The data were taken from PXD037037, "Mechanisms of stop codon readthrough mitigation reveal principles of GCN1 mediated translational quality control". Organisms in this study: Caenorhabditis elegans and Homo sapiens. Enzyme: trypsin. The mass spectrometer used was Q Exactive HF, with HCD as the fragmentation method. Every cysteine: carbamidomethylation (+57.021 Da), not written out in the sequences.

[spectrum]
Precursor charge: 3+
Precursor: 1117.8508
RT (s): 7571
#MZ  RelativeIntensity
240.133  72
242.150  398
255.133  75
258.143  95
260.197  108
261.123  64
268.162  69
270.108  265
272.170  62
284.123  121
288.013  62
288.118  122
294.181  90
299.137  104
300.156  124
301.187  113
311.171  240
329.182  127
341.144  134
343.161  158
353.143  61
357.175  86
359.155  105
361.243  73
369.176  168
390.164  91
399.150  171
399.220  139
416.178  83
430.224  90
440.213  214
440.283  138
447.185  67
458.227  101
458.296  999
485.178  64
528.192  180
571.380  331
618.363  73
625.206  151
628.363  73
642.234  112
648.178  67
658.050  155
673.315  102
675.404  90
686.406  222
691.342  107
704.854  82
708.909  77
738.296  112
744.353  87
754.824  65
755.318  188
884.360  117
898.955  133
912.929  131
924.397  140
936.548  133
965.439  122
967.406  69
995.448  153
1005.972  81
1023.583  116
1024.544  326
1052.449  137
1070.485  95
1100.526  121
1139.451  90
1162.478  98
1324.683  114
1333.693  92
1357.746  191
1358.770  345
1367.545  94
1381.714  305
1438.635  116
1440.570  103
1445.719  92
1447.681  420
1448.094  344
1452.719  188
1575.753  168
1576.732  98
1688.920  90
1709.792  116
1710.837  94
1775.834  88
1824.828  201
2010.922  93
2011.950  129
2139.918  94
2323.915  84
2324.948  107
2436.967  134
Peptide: AVASEPADDENLESVDEQAGGDESHIDIPTLK (high, 99%)
PTMs: none; Formula: C139H219N37O59; Calculated monoisotopic mass: 3350.5274 Da; Share of listed intensity explained: 48%; Bonds covered: 16 of 31; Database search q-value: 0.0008; Taxon: Caenorhabditis elegans; Precursor neutral mass: 3350.531 Da
Identified fragments:
y2	260.197
y3	361.243
y4	458.296
y5	571.380
y6	686.406
y8	936.548
y9	1023.583
y12	1324.683
y13	1381.714
y13(2+)	691.342
y14	1452.719
y17	1824.828
y17(2+)	912.929
y19	2010.922
y19(2+)	1005.972
y20(2+)	1070.485
y27(2+)	1447.681
b3	242.150
b4	329.182
b5	458.227
y4-18	440.283
b4-18	311.171
b5-18	440.213
b10-18	967.406
b28-18(2+)	1438.635
a4	301.187
int(VAS-18)	240.133
int(VAS)	258.143
int(ASE-18)	270.108
int(PAD)	284.123
int(ASE)	288.118
int(ENL)	357.175
int(PADD)	399.150
int(PADDE)	528.192
int(PADDEN)	642.234